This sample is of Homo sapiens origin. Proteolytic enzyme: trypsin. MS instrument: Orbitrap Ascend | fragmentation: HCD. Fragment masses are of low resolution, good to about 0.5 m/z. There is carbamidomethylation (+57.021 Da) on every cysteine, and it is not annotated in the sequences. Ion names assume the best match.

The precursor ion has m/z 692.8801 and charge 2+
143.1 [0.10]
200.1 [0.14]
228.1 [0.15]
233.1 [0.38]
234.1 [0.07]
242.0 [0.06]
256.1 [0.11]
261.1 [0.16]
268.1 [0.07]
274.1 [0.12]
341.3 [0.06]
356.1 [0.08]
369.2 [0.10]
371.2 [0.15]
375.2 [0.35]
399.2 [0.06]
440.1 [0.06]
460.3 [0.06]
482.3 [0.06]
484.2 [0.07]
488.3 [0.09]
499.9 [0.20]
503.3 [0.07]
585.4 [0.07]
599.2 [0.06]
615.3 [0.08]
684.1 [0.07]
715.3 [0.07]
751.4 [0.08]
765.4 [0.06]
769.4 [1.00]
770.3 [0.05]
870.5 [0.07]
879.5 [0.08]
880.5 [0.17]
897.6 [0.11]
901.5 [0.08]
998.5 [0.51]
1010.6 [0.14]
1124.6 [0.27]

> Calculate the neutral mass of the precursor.
1383.746 Da [(m/z − 1.00728) × 2].

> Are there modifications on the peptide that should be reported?
Reportable modification: yes; a heavy SILAC label on K12.

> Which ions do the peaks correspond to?
371.2 y3 +TDK(+8.01), 585.4 y5 +TL, 769.4 y7 +PS, 897.6 y8 +Q, 1010.6 y9 +L, 1124.6 y10 +N, 261.1 b2 +FI, 375.2 b3 +N, 488.3 b4 +L, 901.5 b8, 751.4 y7-H2O, 879.5 y8-H2O, 880.5 y8-NH3, 599.2 b5-NH3, 233.1 a2, 460.3 a4, 684.1 prec-H2O++, 770.3 y7 13C

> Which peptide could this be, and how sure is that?
FINLQPSTLTDK(+8.01)
Confidence: 99%

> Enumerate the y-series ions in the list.
y3, y5, y7, y8, y9 and y10.